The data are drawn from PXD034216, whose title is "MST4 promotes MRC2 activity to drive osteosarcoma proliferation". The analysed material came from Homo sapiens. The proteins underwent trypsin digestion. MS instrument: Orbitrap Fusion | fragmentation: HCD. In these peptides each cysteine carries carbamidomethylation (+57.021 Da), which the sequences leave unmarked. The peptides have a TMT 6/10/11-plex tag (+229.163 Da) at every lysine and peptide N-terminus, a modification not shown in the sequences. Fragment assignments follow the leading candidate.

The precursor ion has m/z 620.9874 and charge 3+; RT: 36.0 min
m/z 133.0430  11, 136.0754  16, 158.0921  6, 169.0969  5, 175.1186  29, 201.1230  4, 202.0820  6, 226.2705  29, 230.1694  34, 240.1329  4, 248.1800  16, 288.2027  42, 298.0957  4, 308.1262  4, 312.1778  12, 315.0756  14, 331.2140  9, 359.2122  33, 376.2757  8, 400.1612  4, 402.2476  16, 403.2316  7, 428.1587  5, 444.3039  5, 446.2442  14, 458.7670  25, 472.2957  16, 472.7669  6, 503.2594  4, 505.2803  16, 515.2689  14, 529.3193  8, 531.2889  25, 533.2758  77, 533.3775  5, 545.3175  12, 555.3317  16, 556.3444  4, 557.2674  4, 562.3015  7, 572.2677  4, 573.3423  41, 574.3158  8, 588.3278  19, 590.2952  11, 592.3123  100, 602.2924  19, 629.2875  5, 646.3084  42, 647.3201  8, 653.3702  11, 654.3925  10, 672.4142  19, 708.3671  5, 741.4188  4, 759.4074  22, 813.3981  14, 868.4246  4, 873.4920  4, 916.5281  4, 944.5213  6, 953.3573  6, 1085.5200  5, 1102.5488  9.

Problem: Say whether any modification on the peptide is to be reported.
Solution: Yes, this peptide carries deamidation on N10.

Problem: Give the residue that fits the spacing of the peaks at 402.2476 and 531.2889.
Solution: They sit 129.0413 apart, and that matches glutamate (E) (residue mass 129.0426).

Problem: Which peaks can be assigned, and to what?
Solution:
mz,ion
175.1186,y1 +R
331.2140,y3 +GV
402.2476,y4 +A
531.2889,y5 +E
646.3084,y6 +N[Deamidated]
759.4074,y7 +I
359.2122,b1 +E
472.2957,b2 +L
573.3423,b3 +T
672.4142,b4 +V
873.4920,b6 +SN
1102.5488,b8 +ND
158.0921,y1-NH3
629.2875,y6-NH3
555.3317,b3-H2O
654.3925,b4-H2O
1085.5200,b8-NH3
444.3039,a2
230.1694,whole tag

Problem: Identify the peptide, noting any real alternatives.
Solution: {"ELTVSNNDIN[Deamidated]EAGVR": "99%"}

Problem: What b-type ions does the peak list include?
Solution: b1, b2, b3, b4, b6 and b8.

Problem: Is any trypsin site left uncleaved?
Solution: No missed sites.

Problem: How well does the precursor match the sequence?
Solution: The calculated m/z equals 620.9882; accordingly, the error equals -1.3 ppm.